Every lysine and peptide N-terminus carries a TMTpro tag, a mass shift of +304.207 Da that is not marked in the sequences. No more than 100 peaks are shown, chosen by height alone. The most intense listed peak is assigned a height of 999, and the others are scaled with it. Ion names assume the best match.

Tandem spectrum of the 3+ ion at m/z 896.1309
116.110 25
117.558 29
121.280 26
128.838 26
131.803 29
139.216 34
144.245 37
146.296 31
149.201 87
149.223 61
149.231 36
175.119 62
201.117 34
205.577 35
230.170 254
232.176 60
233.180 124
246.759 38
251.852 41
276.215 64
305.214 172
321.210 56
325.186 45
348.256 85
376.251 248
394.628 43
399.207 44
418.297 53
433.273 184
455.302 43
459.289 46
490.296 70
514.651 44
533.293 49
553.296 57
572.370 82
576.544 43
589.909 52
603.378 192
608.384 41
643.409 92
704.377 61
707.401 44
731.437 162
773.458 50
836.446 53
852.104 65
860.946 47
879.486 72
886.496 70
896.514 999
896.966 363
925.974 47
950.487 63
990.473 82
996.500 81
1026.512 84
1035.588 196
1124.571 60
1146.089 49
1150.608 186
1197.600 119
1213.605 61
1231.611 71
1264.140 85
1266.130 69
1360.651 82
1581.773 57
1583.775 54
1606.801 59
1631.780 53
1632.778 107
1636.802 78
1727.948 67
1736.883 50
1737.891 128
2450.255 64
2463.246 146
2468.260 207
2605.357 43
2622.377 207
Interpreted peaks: 305.214: intact tag | 348.256: a_1 | 376.251: b_1 | 459.289: b_2-CH4SO | 572.370: b_3-CH4SO | 608.384: a_3 | 643.409: b_4-CH4SO | 707.401: b_4 | 836.446: b_5 | 879.486: y_5 | 886.496: b_6-CH4SO | 925.974: y_13++ | 950.487: b_6 | 990.473: y_14++ | 1035.588: y_6 | 1150.608: y_7 | 1736.883: y_12
Peptide call: AM(+15.99)LAENPNLFDDRENKGQ, 0.90
PTMs: oxidation on M2 | Molecular formula: C102[13C]14H186N28[15N]4O38S | Precursor mass error: +1.2 ppm | Cleavages seen: 7 of 17 | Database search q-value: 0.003 | Protein: Proline-rich protein 15-like protein (Prr15l, Q8JZM2) | Residues: 83-100 | Protein's organism: Mus musculus

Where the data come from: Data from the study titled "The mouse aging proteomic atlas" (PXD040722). Species: Mus musculus. Sample conditions: strain: C57BL/6J; genotype: wild type; mixed in run: ages 6, 15, 24 and 30 months. Digestion enzyme: trypsin. Instrument of acquisition: Orbitrap Fusion Lumos.